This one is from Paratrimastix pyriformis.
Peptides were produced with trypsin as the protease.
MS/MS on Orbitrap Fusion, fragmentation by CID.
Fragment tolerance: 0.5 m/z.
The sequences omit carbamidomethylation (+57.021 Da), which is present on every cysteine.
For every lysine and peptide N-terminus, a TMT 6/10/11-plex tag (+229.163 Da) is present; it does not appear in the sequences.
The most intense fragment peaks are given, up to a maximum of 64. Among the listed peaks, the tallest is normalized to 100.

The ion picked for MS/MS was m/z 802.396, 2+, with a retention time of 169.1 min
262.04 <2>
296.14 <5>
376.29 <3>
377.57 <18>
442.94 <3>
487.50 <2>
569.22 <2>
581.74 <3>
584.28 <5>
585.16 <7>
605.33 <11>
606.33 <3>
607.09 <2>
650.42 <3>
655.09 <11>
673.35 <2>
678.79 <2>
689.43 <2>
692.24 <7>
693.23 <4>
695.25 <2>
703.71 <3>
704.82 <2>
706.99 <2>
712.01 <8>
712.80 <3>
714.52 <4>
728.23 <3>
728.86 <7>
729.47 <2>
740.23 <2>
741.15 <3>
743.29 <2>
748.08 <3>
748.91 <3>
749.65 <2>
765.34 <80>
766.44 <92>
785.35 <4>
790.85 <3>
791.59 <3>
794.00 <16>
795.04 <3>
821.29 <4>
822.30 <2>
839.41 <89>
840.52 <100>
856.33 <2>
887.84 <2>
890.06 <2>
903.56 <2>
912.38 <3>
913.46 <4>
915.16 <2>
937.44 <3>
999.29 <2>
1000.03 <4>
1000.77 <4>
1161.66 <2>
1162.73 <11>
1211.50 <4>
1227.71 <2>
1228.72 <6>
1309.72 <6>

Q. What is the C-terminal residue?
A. That is tyrosine (Y).

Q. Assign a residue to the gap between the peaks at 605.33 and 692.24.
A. Delta = 86.91; match: serine (S) (residue mass 87.03).

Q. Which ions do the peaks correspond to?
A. y_2 (296.14), b_3 (605.33), b_3 isotope (606.33), b_4 (692.24), y_6 (765.34), b_5 (839.41), y_7 (912.38), b_8 (1161.66)

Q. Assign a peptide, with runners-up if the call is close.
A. FPMSFPPQFNY
Probability: 0.99

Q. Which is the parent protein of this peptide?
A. Polyadenylate-binding protein (PAPYR_3454, A0ABQ8UML7), residues 915 to 925.

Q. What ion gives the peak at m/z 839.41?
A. You are looking at b_5 at m/z 839.41, which corresponds to the first 5 residues (FPMSF), charge 1+.